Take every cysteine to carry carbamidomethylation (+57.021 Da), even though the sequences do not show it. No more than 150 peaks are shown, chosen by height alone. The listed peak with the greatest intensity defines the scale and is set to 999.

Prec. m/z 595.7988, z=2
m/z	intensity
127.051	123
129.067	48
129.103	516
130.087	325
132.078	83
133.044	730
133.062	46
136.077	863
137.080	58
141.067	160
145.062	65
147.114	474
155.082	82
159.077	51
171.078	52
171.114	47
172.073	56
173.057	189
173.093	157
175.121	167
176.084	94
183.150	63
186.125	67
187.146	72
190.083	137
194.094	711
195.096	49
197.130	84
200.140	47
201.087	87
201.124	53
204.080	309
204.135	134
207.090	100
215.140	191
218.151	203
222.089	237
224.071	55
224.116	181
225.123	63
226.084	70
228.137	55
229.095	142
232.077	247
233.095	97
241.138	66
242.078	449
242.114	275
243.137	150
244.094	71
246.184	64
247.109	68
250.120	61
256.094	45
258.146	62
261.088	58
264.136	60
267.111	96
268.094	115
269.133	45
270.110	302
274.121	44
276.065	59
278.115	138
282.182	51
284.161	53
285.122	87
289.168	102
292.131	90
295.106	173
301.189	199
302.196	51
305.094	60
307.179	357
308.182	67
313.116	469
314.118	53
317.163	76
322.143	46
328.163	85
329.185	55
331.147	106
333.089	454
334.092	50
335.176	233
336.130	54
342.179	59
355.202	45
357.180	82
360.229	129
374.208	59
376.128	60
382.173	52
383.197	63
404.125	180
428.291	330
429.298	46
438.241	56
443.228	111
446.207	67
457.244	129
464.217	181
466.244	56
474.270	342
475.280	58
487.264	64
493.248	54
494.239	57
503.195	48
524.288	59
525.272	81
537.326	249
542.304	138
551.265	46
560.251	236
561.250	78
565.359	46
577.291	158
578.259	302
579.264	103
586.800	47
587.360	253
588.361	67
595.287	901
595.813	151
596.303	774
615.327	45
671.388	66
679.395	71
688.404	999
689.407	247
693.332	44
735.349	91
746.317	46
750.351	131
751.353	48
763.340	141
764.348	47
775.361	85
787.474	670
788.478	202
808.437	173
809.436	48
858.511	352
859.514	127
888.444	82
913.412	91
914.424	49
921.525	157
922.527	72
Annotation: 147.114 (y1 +K) | 246.184 (y2 +V) | 360.229 (y3 +N) | 474.270 (y4 +N) | 587.360 (y5 +I) | 688.404 (y6 +T) | 787.474 (y7 +V) | 858.511 (y8 +A) | 173.057 (b2 +GD) | 333.089 (b3 +C) | 404.125 (b4 +A) | 503.195 (b5 +V) | 129.103 (y1-18) | 130.087 (y1-17) | 457.244 (y4-17) | 145.062 (a2) | 305.094 (a3) | 376.128 (a4) | 586.800 (precursor-18(2+)) | 328.163 (int. NNV) | 329.185 (int. TIN) | 331.147 (int. CAV) | 342.179 (int. INN) | 443.228 (int. TINN) | 133.044 (imm C(cam)) | 334.092 (b3 13C) | 588.361 (y5 13C) | 689.407 (y6 13C) | 788.478 (y7 13C) | 859.514 (y8 13C)
Best match: GDCAVTINNVK
How sure: 99%
Runners-up: none close
PTMs: only the fixed ones
Elemental formula: C48H83N15O18S
Theoretical neutral mass: 1189.5761 Da
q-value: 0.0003
Order not shown by the fragments: G1-D2
Probable co-eluting peptide: YNYGAETNMK, charge 2, m/z 595.77; its peaks: 278.115 (b2) | 493.248 (y4) | 693.332 (y6) | 750.351 (y7) | 913.412 (y8)

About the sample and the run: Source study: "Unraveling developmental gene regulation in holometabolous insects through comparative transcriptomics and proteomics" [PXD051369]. This sample is of Bombyx mori origin. Experimental condition: material: whole animal; time: egg, freshly laid (white); stage: egg. Digestion of the proteins employed trypsin. Fragmentation: HCD; instrument: Orbitrap Exploris 480.